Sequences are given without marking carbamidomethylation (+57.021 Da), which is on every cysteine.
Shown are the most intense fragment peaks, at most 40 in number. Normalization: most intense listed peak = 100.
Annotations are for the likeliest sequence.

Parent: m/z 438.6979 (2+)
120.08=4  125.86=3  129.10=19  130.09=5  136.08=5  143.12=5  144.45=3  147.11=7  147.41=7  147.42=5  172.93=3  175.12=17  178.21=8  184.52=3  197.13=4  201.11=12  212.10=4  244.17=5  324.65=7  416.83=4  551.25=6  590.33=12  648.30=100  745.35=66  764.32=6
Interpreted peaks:
y1 +R 175.12
y4 +NMM 551.25
y5 +P 648.30
y5^2+ 324.65
y6 +P 745.35
a2 201.11
PN internal 212.10
First choice: MPPNMMR
Estimated confidence: 98%
Modifications: none; Molecular formula: C35H61N11O9S3; Monoisotopic mass: 875.3816 Da; Explained intensity: 66%; Bond coverage: 4 of 6; Precursor neutral mass: 875.381 Da; Order taken from the database: N4-M6

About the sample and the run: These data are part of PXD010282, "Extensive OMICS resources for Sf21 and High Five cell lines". The study covers Spodoptera frugiperda and Trichoplusia ni. The sample: strain: High Five; material: cells; extract: tryptic peptides, high pH reversed-phase prefractionated; method: MaxQuant Andromeda peak list, HCD FTMS. Protease used: trypsin. Fragments with a clear isotope pattern were recalculated as singly charged ions.